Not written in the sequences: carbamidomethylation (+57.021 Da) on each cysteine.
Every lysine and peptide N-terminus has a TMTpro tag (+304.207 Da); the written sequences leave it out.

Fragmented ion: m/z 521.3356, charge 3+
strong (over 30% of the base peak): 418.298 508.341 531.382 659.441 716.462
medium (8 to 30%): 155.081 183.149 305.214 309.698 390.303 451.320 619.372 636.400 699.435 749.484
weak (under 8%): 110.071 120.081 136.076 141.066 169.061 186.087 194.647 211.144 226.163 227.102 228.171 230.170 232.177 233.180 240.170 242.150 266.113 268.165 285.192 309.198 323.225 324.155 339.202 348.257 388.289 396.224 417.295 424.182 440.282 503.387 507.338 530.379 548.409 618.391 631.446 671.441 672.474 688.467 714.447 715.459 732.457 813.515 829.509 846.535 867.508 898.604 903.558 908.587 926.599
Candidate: LIQGPLQGK
Conf.: 0.99
Elemental formula: C59[13C]14H126N14[15N]4O18 | Calculated mass: 1560.9849 Da | Precursor mass error: +0.1 ppm | Share of listed intensity explained: 87% | Backbone bonds with an ion: 8 of 8 | Stretches of unproven order: none
Labelled peaks: 451.320 y1, 226.163 y1^2, 508.341 y2, 636.400 y3, 749.484 y4, 846.535 y5, 903.558 y6, 418.298 b1, 531.382 b2, 659.441 b3, 716.462 b4, 813.515 b5, 926.599 b6, 618.391 y3-H2O, 619.372 y3-NH3, 732.457 y4-NH3, 829.509 y5-NH3, 699.435 b4-NH3, 908.587 b6-H2O, 390.303 a1, 503.387 a2, 631.446 a3, 688.467 a4, 898.604 a6, 155.081 int GP, 183.149 int PL-CO, 186.087 int QG, 211.144 int PL, 242.150 int IQ, 268.165 int GPL, 339.202 int PLQ, 396.224 int IQGP, 305.214 whole tag

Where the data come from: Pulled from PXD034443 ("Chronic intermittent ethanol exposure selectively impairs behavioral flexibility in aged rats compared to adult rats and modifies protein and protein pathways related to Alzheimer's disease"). The origin of the sample is Rattus norvegicus. Sample conditions: material: hippocampus; time: aged (70 weeks old at start); tmt mix: ethanol gavage and water gavage rats; fraction: 19. The digest was prepared with trypsin. MS/MS acquired on Q Exactive HF.